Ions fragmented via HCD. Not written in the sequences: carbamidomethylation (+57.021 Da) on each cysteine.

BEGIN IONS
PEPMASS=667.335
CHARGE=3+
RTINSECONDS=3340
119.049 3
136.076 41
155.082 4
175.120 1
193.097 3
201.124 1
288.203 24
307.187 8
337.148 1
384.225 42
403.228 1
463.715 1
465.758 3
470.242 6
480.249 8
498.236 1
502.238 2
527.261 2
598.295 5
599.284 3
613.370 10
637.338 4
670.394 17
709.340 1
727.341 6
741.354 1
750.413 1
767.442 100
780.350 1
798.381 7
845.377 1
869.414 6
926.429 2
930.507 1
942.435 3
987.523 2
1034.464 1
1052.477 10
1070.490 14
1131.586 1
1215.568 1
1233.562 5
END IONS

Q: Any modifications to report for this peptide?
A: No, there is none to report.

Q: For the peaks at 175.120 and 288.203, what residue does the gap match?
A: gap=113.083; residue=leucine or isoleucine (L/I); residue mass=113.084

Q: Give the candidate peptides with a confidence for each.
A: AGPPFGAEAAGSGYPGPLDLR, 99%

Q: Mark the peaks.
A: 136.076: imm. Y, 155.082: internal GP, 175.120: y1, 288.203: y2, 307.187: y5++, 384.225: y7++, 403.228: y3, 465.758: y8++, 470.242: b5, 480.249: internal PGPLD, 527.261: b6, 598.295: b7, 599.284: internal PPFGAE, 613.370: y5, 637.338: y13++, 670.394: y6, 709.340: b8-H2O, 727.341: b8, 750.413: y7-NH3, 767.442: y7, 798.381: b9, 869.414: b10, 926.429: b11, 930.507: y8, 987.523: y9, 1052.477: b13-H2O, 1070.490: b13, 1131.586: y11, 1233.562: b14

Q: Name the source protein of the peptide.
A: Doublesex- and mab-3-related transcription factor B1 (DMRTB1, Q96MA1), residues 158 to 178.

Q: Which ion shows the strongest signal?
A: The ion observed at m/z 767.442 is y7. It represents the last 7 residues (PGPLDLR), charge 1+.